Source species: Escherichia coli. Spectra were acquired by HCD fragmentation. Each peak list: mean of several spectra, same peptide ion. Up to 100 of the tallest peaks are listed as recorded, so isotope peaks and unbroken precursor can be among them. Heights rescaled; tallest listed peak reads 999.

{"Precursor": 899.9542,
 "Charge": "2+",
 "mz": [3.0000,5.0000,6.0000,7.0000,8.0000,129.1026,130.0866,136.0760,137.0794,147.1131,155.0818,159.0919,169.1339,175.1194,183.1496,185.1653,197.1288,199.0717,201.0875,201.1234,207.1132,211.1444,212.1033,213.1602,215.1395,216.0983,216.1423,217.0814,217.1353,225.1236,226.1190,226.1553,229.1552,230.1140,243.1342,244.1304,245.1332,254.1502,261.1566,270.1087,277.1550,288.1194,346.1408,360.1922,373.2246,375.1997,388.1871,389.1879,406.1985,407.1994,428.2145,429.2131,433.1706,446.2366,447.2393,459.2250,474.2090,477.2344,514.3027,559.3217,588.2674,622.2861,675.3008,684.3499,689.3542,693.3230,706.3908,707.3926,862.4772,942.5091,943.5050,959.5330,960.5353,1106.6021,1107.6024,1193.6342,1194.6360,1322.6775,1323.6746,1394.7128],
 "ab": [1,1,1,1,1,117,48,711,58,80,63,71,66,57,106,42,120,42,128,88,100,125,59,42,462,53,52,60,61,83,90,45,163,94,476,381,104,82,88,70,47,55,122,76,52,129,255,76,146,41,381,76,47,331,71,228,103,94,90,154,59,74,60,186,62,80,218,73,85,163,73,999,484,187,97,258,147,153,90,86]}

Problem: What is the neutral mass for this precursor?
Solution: Evaluating 2 × (m/z − 1.00728) gives 1797.894 Da.

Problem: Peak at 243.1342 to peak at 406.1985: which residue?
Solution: Measured gap 163.0643 versus residue mass 163.0633: a match to tyrosine (Y).

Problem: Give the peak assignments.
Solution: 147.11 y1 | 261.16 y2 | 375.20 y3 | 446.24 y4 | 559.32 y5 | 706.39 y6 | 862.48 y8 | 959.53 y9 | 1106.60 y10 | 1193.63 y11 | 1322.68 y12 | 243.13 b2 | 406.20 b3 | 477.23 b4 | 129.10 y1-H2O | 130.09 y1-NH3 | 244.13 y2-NH3 | 942.51 y9-NH3 | 225.12 b2-H2O | 388.19 b3-H2O | 459.23 b4-H2O | 588.27 b5-H2O | 675.30 b6-H2O | 215.14 a2 | 155.08 PG internal | 199.07 ES-H2O internal | 201.09 AE internal | 217.08 ES internal | 217.14 FP-CO internal | 245.13 FP internal | 254.15 PGV internal | 270.11 AES-H2O internal | 277.16 LY internal | 288.12 AES internal | 389.19 SFPG internal | 514.30 PGVFI internal | 136.08 imm. Y | 137.08 imm. Y isotope | 216.14 a2 isotope | 407.20 b3 isotope | 447.24 y4 isotope | 707.39 y6 isotope | 943.51 y9-NH3 isotope | 960.54 y9 isotope | 1107.60 y10 isotope | 1194.64 y11 isotope | 1323.67 y12 isotope

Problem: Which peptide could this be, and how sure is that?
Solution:
1) ELYAESFPGVFIANNK - 99%

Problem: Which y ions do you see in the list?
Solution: y1, y2, y3, y4, y5, y6, y8, y9, y10, y11 and y12.

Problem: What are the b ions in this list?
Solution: b2, b3 and b4.